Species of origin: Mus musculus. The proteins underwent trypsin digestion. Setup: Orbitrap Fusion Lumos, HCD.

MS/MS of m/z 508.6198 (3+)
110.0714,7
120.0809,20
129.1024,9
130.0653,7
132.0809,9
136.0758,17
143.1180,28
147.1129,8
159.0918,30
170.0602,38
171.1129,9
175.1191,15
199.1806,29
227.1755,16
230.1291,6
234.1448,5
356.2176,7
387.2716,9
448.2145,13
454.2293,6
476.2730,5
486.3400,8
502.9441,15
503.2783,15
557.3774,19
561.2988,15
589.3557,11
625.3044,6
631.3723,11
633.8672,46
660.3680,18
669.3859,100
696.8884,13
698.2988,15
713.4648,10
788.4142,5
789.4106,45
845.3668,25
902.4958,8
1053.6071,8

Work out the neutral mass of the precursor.
Mass (neutral) 1522.838 Da, computed as (m/z − 1.00728) × 3.

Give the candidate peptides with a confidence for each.
WAGRPQDGVAVLVR
Assignment confidence: confident, 99%

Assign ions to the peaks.
y1: 175.1191
y3: 387.2716
y4: 486.3400
y5: 557.3774
y7: 713.4648
y10: 1053.6071
y12++: 633.8672
y13++: 669.3859
a2: 230.1291
parent-NH3+++: 502.9441
int. VA-CO: 143.1180
int. VA: 171.1129
immonium W: 159.0918
parent-NH3+++ iso1: 503.2783

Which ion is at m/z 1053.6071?
m/z 1053.6071, ion y10, the last 10 residues (PQDGVAVLVR), charge 1+.

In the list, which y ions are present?
y1, y3, y4, y5, y7, y10, y12 and y13.

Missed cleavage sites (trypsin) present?
No missed cleavages.

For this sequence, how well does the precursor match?
+0.5 ppm, based on a calculated m/z of 508.6196.